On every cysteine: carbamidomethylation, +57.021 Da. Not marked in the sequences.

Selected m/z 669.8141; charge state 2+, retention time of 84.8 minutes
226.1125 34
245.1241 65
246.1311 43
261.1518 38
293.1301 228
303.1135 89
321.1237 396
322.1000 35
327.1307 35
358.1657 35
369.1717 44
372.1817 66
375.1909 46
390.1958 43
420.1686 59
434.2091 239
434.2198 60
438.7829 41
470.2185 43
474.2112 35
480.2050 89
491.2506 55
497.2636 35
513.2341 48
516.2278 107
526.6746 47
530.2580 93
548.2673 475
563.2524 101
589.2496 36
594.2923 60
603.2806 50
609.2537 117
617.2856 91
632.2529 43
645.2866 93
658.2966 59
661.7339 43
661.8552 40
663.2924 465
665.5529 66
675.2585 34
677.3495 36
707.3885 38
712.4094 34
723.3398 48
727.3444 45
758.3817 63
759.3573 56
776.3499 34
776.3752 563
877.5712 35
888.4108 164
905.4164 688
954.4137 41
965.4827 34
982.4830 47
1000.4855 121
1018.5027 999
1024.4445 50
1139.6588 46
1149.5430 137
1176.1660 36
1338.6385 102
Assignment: (+42.01)-MFLEIANESDK
Conf.: strong
PTMs: acetylation on the N-terminus | Monoisotopic mass: 1337.6173 Da | Precursor mass error: -2.7 ppm | Share of listed intensity explained: 54% | Bond coverage: 4 of 10 | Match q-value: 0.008 | Protein match: Mitochondrial fission 1 protein (LOC106602855, A0A1S3RG57) | Position in protein: 1-11 | Observed mass: 1337.614 Da
Labelled peaks:
226.1125 34 ?
245.1241 65 ?
246.1311 43 ?
261.1518 38 ?
293.1301 228 a2
303.1135 89 b2-H2O
321.1237 396 b2
322.1000 35 ?
327.1307 35 ?
358.1657 35 ?
369.1717 44 ?
372.1817 66 ?
375.1909 46 ?
390.1958 43 ?
420.1686 59 ?
434.2091 239 b3
434.2198 60 ?
438.7829 41 ?
470.2185 43 ?
474.2112 35 ?
480.2050 89 ?
491.2506 55 ?
497.2636 35 ?
513.2341 48 ?
516.2278 107 ?
526.6746 47 ?
530.2580 93 ?
548.2673 475 ?
563.2524 101 b4
589.2496 36 ?
594.2923 60 ?
603.2806 50 ?
609.2537 117 ?
617.2856 91 ?
632.2529 43 ?
645.2866 93 y6-H2O
658.2966 59 ?
661.7339 43 ?
661.8552 40 ?
663.2924 465 y6
665.5529 66 ?
675.2585 34 ?
677.3495 36 ?
707.3885 38 ?
712.4094 34 ?
723.3398 48 ?
727.3444 45 ?
758.3817 63 ?
759.3573 56 ?
776.3499 34 ?
776.3752 563 y7
877.5712 35 ?
888.4108 164 ?
905.4164 688 y8
954.4137 41 ?
965.4827 34 ?
982.4830 47 ?
1000.4855 121 y9-H2O
1018.5027 999 y9
1024.4445 50 ?
1139.6588 46 ?
1149.5430 137 ?
1176.1660 36 ?
1338.6385 102 ?

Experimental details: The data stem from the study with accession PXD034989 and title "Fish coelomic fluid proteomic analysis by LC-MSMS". The peptides result from digestion with trypsin. Instrument | timsTOF Pro.